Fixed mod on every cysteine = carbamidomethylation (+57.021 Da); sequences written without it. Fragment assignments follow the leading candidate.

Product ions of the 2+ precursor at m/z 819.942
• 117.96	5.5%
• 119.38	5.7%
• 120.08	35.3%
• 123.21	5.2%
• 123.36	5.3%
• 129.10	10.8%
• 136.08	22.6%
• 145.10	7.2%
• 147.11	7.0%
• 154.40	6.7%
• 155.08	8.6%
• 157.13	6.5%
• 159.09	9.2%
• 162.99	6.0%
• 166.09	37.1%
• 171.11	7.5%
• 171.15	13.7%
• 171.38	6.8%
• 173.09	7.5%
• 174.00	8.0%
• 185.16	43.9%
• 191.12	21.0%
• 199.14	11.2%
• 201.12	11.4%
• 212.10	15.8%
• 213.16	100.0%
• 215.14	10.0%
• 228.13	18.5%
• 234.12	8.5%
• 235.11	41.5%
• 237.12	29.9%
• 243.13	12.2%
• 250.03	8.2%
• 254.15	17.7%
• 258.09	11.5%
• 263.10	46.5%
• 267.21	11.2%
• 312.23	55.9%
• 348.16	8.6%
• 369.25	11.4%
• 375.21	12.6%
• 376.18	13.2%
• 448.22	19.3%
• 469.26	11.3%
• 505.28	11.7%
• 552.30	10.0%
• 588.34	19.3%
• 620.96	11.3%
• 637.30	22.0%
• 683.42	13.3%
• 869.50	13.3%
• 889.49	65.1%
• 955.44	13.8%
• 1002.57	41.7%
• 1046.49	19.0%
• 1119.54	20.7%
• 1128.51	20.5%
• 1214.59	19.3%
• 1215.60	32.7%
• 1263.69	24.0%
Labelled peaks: y1 +K at 147.11; y5 at 588.34; y8 +STL at 889.49; y9 +L at 1002.57; y11 +NF at 1263.69; b2 +DF at 263.10; b3 +I at 376.18; b5 +NF at 637.30; y1-H2O at 129.10; y6-H2O at 683.42; a2 at 235.11; imm. F at 120.08
Candidate: DFINFLSTLNVEVK
Certainty: probable
Backbone bonds with an ion: 6 of 13
Precursor neutral mass: 1637.869 Da
Residues the ladder does not order: D1-F2, N4-F5, S7-L9, N10-V13

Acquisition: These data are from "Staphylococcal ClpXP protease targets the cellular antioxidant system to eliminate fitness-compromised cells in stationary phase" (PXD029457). Material from Staphylococcus aureus was analysed. Protease: trypsin. Measurements were performed with Orbitrap Fusion Lumos as the instrument.